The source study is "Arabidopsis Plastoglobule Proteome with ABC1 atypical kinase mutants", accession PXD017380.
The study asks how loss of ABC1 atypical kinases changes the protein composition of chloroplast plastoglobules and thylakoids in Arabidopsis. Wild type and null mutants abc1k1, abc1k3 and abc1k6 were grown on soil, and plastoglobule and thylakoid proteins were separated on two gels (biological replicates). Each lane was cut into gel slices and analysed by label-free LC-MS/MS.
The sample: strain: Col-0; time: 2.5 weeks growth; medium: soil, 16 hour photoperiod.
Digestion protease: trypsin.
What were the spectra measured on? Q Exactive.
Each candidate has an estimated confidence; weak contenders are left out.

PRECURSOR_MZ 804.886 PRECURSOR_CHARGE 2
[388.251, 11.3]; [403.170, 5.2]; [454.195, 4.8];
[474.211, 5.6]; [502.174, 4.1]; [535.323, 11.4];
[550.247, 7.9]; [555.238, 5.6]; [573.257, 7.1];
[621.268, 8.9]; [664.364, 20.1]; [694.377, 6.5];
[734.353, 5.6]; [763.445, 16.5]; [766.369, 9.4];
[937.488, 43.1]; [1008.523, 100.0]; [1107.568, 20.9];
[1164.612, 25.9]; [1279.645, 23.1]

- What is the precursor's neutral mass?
  Taking the proton mass 1.00728 off the m/z and then multiplying by 2 gives 1607.757 Da.

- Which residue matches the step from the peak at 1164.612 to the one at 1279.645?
  The interval measures 115.033 and matches aspartate (D), residue mass 115.027.

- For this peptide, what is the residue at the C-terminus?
  Lysine, i.e. K.

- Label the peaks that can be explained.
  m/z 388.251: y4
m/z 535.323: y5 +F
m/z 664.364: y6 +E
m/z 763.445: y7 +V
m/z 937.488: y8 +C[Propionamide]
m/z 1008.523: y9 +A
m/z 1107.568: y10 +V
m/z 1164.612: y11 +G
m/z 1279.645: y12 +D
m/z 502.174: b5

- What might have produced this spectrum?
  AEEDGVAC[Propionamide]VEFIAGK
Estimated confidence: fairly confident

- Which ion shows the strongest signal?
  The ion observed at m/z 1008.523 is y9. It represents the last 9 residues (ACVEFIAGK), charge 1+.